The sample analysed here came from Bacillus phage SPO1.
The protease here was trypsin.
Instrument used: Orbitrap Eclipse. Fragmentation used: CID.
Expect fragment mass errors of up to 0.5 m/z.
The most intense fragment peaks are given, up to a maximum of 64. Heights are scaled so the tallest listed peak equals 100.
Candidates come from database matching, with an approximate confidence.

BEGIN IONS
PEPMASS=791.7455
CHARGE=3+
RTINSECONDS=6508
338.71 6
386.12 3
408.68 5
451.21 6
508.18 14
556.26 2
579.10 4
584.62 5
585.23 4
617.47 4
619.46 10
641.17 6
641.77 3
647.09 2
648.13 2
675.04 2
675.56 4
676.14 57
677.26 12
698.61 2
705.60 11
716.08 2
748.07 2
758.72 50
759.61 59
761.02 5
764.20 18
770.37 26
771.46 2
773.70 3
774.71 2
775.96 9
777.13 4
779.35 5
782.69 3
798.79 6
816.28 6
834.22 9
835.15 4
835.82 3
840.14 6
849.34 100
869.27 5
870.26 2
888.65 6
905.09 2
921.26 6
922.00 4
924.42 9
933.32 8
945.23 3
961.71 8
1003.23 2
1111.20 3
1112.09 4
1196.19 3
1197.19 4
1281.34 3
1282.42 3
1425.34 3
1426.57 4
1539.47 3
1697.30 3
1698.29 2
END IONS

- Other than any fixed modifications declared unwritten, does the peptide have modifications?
  Yes; a TMTpro tag on the N-terminus, oxidation on M1, oxidation on M2 and a TMTpro tag on K17.

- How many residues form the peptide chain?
  Residues: 17.

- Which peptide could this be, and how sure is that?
  [TMTpro]-M[Oxidation]M[Oxidation]QAALEGLEEGTPAGK[TMTpro] (confidence 0.99)

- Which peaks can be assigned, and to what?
  451.21,y1
508.18,y2
579.10,y3
676.14,y4
338.71,y4++
834.22,y6
869.27,b5
584.62,b8++
1281.34,b9
641.17,b9++
705.60,b10++
1539.47,b11
770.37,b11++
798.79,b12++
849.34,b13++
933.32,b15++
816.28,y6-H2O
924.42,b15-H2O++
677.26,y4 M+1
835.15,y6 M+1
870.26,b5 M+1